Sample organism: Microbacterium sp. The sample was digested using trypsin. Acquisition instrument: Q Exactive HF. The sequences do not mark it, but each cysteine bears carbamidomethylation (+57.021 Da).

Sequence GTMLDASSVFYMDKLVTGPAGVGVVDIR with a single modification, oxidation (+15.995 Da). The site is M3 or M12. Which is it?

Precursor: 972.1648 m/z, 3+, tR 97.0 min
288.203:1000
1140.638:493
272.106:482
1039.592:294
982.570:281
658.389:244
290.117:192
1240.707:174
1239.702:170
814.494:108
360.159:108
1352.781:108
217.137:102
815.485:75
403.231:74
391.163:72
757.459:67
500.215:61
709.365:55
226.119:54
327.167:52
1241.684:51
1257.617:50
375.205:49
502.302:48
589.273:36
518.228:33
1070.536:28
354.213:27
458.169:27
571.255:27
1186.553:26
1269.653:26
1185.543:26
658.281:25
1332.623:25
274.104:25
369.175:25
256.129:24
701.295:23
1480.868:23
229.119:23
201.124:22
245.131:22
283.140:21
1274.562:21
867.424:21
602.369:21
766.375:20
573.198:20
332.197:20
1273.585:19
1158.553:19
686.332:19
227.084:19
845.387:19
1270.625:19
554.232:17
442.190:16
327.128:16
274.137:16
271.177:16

The position is M12, as in GTMLDASSVFYM[Oxidation]DKLVTGPAGVGVVDIR. Fits M12, not M3: b3 at 290.117, b5 at 518.228 and b6 at 589.273.

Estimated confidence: very high, 99%
Explained peaks:
- 201.124: internal VT
- 217.137: internal ML-CO
- 226.119: internal GPA
- 229.119: internal LD
- 245.131: internal ML
- 256.129: internal TGP
- 271.177: y2-NH3
- 272.106: b3-H2O
- 274.104: internal DAS
- 283.140: internal GPAG
- 288.203: y2
- 290.117: b3
- 327.167: internal TGPA
- 360.159: internal MLD
- 391.163: internal M[Oxidation]DK
- 403.231: y3
- 500.215: b5-H2O
- 502.302: y4
- 518.228: b5
- 554.232: internal YM[Oxidation]DK
- 571.255: b6-H2O
- 573.198: internal FYM[Oxidation]D
- 589.273: b6
- 658.281: b7-H2O
- 658.389: y6
- 757.459: y7
- 982.570: y10
- 1039.592: y11
- 1140.638: y12
- 1239.702: y13
- 1240.707: y13 isotope
- 1352.781: y14